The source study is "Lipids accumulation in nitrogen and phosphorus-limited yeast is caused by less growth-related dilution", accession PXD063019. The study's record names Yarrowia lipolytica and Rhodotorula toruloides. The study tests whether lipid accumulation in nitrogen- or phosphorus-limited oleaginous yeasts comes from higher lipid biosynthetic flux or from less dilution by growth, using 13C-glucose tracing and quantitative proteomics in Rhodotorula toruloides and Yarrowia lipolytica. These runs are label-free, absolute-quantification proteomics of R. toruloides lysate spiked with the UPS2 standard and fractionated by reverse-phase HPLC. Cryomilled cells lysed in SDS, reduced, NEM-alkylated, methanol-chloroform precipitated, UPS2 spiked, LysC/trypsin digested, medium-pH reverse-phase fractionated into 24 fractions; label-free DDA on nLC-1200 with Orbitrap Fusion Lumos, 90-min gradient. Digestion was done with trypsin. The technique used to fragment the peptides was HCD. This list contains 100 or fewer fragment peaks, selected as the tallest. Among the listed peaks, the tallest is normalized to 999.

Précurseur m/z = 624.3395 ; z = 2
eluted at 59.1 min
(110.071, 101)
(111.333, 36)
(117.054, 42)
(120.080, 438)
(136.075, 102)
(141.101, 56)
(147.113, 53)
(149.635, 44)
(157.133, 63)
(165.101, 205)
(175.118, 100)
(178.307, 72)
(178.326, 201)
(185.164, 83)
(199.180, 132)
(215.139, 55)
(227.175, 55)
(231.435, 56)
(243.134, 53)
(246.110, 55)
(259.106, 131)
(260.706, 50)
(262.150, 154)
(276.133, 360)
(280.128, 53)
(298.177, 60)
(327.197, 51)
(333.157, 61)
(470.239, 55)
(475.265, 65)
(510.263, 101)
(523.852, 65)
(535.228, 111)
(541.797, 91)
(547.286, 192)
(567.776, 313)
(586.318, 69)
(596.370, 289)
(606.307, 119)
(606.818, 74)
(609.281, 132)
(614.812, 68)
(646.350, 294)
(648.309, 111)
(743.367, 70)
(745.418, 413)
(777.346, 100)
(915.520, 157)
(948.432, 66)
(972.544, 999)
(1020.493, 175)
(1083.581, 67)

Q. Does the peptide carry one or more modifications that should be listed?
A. None to report.

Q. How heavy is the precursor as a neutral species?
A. Applying (m/z − 1.00728) × 2 yields 1246.664 Da.

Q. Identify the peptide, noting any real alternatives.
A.
  FQGGIVVAVDSR [high, 99%]

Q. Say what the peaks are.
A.
* 175.118 = y1
* 262.150 = y2
* 547.286 = y5
* 646.350 = y6
* 745.418 = y7
* 915.520 = y9
* 972.544 = y10
* 276.133 = b2
* 333.157 = b3
* 1083.581 = y11-17
* 541.797 = y11-18^2+
* 259.106 = b2-17
* 120.080 = F immonium